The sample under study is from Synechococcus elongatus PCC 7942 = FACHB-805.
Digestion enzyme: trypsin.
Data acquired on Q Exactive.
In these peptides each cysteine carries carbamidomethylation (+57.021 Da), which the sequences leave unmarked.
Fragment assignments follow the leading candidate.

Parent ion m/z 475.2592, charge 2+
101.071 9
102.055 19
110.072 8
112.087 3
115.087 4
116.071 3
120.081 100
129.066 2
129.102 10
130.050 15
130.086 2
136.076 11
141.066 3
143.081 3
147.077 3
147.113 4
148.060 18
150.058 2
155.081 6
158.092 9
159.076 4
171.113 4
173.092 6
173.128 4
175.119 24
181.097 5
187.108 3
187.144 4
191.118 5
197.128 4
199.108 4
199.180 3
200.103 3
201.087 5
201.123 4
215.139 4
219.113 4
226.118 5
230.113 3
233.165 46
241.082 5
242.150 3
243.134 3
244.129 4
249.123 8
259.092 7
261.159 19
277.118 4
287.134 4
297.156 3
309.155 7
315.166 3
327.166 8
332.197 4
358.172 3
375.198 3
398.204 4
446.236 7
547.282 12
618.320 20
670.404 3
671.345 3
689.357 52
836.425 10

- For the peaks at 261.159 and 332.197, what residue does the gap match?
  Here the gap is 71.038, a match for alanine (A) with its residue mass of 71.037.

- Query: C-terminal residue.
  R, that is, arginine.

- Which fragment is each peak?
  120.08 -> immonium F, 689.36 -> y7, 233.17 -> a2, 175.12 -> y1, 618.32 -> y6, 102.06 -> immonium E, 261.16 -> b2, 547.28 -> y5, 836.43 -> y8, 158.09 -> y1-NH3, 446.24 -> y4, 173.09 -> int(AT), 155.08 -> int(AT-H2O), 191.12 -> int(FA-CO), 226.12 -> int(AAT-H2O), 201.09 -> int(AE), 219.11 -> int(FA), 244.13 -> int(AAT), 332.20 -> b3, 287.13 -> y2-NH3, 115.09 -> int(AA-CO), 358.17 -> y3-NH3, 375.20 -> y3, 143.08 -> int(AA), 112.09 -> immonium R-NH3, 315.17 -> int(AATA), 671.35 -> y7-H2O

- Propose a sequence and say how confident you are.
  LFAATAAER, probability 0.99

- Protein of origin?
  Transcriptional regulator, XRE family (Synpcc7942_0940, Q31PP9), residues 4 to 12.